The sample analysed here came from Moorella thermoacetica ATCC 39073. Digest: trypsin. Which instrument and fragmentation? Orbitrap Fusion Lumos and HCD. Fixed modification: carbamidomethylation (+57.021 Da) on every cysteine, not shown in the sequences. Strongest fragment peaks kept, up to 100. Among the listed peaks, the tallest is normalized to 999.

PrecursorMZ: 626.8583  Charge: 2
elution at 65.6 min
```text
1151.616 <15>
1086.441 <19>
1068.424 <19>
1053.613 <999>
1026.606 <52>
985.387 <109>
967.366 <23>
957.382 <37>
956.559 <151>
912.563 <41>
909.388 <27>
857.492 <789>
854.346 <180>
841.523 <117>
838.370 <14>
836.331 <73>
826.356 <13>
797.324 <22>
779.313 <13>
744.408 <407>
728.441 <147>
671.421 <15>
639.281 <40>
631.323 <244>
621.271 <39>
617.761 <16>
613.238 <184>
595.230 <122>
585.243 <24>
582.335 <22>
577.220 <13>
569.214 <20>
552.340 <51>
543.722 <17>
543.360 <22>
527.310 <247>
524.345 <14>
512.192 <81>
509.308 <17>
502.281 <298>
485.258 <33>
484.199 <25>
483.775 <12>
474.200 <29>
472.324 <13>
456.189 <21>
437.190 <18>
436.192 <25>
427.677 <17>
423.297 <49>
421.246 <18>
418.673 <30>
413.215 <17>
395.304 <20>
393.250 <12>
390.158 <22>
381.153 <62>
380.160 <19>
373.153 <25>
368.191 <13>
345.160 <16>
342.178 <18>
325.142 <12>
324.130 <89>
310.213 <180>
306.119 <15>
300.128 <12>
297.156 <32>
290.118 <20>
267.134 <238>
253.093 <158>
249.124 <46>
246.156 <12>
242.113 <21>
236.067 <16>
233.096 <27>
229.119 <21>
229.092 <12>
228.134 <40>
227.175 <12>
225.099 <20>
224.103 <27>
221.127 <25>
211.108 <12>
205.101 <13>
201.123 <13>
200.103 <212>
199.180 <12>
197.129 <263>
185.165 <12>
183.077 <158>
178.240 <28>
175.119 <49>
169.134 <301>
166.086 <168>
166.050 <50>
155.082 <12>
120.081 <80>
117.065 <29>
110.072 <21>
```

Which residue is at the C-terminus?
R, that is, arginine.

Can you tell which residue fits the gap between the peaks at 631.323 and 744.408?
They sit 113.085 apart, and that matches leucine or isoleucine (L/I) (residue mass 113.084).

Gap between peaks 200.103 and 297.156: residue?
The residue matching the gap of 97.053 is proline (P), residue mass 97.053.

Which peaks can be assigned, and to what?
175.119 y1 | 502.281 y4 | 631.323 y5 | 744.408 y6 | 857.492 y7 | 956.559 y8 | 1053.613 y9 | 527.310 y9^2 | 200.103 b2 | 297.156 b3 | 509.308 b5 | 485.258 y4-NH3 | 582.335 y10-H2O^2 | 183.077 b2-NH3 | 169.134 internal-PV-CO | 197.129 internal-PV | 199.180 internal-LL-CO | 227.175 internal-LL | 310.213 internal-PVL | 423.297 internal-PVLL | 552.340 internal-PVLLE

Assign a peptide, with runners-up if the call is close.
AQPVLLEPVMR
Conf.: almost certain
Likely co-fragmented peptide: LNNALGQALLAR [z=2] - 228.134 b2 | 246.156 y2 | 342.178 b3 | 413.215 b4 | 472.324 y4 | 543.360 y5 | 671.421 y6 | 728.441 y7 | 841.523 y8 | 912.563 y9 | 1026.606 y10